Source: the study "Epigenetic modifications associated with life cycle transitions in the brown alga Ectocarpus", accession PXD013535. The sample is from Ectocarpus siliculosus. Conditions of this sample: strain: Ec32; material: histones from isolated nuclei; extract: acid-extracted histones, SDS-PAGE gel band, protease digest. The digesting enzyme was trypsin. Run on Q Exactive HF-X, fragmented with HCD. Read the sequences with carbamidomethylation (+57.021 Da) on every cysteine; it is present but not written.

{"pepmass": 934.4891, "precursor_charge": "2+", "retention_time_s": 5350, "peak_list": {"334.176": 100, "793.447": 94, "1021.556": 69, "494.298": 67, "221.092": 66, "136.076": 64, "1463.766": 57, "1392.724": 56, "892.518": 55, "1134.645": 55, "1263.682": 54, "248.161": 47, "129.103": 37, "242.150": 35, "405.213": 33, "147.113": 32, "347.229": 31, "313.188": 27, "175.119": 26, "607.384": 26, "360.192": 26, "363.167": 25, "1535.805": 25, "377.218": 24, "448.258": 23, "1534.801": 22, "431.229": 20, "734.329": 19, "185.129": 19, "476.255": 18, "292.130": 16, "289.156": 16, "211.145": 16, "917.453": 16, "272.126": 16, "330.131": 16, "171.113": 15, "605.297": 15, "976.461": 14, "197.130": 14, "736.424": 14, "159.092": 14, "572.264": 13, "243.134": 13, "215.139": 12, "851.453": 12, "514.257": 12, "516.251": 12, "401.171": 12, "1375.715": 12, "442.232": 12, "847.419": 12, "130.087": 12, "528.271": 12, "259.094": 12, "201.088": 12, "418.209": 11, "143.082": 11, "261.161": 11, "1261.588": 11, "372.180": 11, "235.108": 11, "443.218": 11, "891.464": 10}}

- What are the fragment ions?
  y_1 +K 147.113
y_2 +T 248.161
y_3 +V 347.229
y_4 +F 494.298
y_5 +I 607.384
y_6 +E 736.424
y_7 +G 793.447
y_8 +V 892.518
y_9 +E 1021.556
y_10 +L 1134.645
y_11 +E 1263.682
y_12 +E 1392.724
y_13 +A 1463.766
y_14 +A 1534.801
b_2 +YG 221.092
b_3 +L 334.176
b_4 +A 405.213
b_5 +A 476.255
b_6 +E 605.297
b_7 +E 734.329
b_8 +L 847.419
b_9 +E 976.461
b_12 +VGE 1261.588
y_1-H2O 129.103
y_1-NH3 130.087
a_4 377.218
a_5 448.258
AA internal 143.082
GL internal 171.113
LA internal 185.129
AE internal 201.088
EL-CO internal 215.139
GLA internal 242.150
EL internal 243.134
EE internal 259.094
IF internal 261.161
AAE internal 272.126
GLAA internal 313.188
AEE internal 330.131
imm(Y) 136.076
y_14 isotope 1535.805

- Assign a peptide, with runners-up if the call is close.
  YGLAAEELEVGEIFVTK
Conf.: 0.99